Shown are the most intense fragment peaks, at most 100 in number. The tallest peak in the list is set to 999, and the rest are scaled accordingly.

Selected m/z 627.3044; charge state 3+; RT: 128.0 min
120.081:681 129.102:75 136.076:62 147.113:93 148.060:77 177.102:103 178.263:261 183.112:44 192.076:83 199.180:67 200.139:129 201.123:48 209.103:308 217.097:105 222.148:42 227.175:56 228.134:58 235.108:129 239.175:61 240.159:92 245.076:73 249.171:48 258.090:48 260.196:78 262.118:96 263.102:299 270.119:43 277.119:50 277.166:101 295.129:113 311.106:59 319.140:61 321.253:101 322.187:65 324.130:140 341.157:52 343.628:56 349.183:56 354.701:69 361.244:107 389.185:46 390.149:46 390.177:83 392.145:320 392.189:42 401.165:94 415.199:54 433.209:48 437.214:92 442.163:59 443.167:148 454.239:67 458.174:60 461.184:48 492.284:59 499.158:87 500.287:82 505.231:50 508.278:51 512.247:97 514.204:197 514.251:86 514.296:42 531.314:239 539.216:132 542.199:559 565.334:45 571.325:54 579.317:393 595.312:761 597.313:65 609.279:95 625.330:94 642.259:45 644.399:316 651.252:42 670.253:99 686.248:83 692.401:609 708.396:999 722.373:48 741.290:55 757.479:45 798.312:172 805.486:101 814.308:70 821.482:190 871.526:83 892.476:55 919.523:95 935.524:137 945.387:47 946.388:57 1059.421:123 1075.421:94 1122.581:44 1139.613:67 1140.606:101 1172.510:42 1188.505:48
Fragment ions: 708.396 y(6)+, 595.312 y(5)+, 120.081 imm. F, 392.145 b(3)+, 644.399 y(6)-CH4SO+, 263.102 b(2)+, 531.314 y(5)-CH4SO+, 821.482 y(7)+, 798.312 b(7)+, 935.524 y(8)+, 539.216 b(4)+, 235.108 a(2)+, 1059.421 b(9)+, 361.244 y(3)+, 670.253 b(5)+, 147.113 y(1)+, 390.177 AGFN internal, 871.526 y(8)-CH4SO+, 260.196 y(2)+, 129.102 y(1)-H2O+, 354.701 y(6)++, 1139.613 y(10)+, 597.313 y(11)-NH3++, 319.140 GFN internal, 946.388 b(8)+ isotope, 741.290 b(6)+, 508.278 y(4)+, 945.387 b(8)+, 757.479 y(7)-CH4SO+, 642.259 a(5)+, 1122.581 y(10)-NH3+, 1172.510 b(10)+
Candidate peptides:
* FDEFMAGFNIISM[+15.9949]TLK, probability 99%
PTMs: oxidation on M13
Error: +0.9 ppm
Explained intensity: 46%
Cleavages seen: 14 of 15
From protein: Structural maintenance of chromosomes protein 4 (SMC4, Q12267)
Position in protein: 1264-1279
Protein's organism: Saccharomyces cerevisiae
Precursor neutral mass: 1878.891 Da

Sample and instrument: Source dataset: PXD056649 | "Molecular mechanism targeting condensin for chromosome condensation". The origin of the sample is Saccharomyces cerevisiae. Protein digestion was performed with trypsin. Data were collected on Orbitrap Fusion Lumos.